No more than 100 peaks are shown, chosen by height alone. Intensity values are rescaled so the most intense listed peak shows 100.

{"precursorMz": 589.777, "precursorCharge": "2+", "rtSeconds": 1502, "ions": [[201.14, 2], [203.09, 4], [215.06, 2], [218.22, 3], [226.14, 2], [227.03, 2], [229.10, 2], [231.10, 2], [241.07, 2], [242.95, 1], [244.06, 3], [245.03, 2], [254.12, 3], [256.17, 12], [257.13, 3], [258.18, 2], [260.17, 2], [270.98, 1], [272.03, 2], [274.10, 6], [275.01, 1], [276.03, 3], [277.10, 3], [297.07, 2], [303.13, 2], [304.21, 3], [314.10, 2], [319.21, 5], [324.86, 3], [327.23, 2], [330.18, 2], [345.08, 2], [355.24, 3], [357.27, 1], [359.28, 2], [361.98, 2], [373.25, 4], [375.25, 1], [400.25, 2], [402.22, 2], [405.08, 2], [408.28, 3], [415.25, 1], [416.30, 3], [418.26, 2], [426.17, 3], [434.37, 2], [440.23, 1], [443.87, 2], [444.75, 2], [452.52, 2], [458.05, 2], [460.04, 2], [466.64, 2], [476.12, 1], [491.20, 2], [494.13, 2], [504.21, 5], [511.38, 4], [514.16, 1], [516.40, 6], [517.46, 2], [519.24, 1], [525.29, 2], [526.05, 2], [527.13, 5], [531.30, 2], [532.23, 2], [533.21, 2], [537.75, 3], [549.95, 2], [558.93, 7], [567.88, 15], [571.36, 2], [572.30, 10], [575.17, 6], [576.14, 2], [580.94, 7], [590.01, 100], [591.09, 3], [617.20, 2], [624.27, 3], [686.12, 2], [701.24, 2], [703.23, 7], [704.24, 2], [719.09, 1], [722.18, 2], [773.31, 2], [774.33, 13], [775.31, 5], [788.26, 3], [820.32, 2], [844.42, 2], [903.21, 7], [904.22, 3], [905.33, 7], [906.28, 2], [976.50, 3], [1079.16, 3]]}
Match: DSAMAQASLER (0.99)
Elemental formula: C46H79N15O19S | Monoisotopic mass: 1177.5397 Da | Share of listed intensity explained: 19% | Bonds covered: 7 of 10 | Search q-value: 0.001 | Taxon: Bacillus subtilis | Observed mass: 1177.539 Da
Annotated peaks: 203.09 is b2, 274.10 is b3, 304.21 is y2, 405.08 is b4, 458.05 is b5-H2O, 476.12 is b5, 504.21 is y4, 575.17 is y5, 576.14 is y5 isotope, 580.94 is prec-H2O(2+), 703.23 is y6, 704.24 is y6 isotope, 774.33 is y7, 775.31 is y7 isotope, 905.33 is y8, 906.28 is y8 isotope, 976.50 is y9

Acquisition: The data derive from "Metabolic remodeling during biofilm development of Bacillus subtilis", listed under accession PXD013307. The sample analysed here came from Bacillus subtilis subsp. subtilis NCIB 3610 = ATCC 6051 = DSM 10. Sample details: strain: NCIB 3610; material: pellicle biofilm cells; time: 28 h. Enzyme used for proteolysis: trypsin. MS/MS fragmentation: HCD. MS2 resolution: low (0.5 m/z tolerance).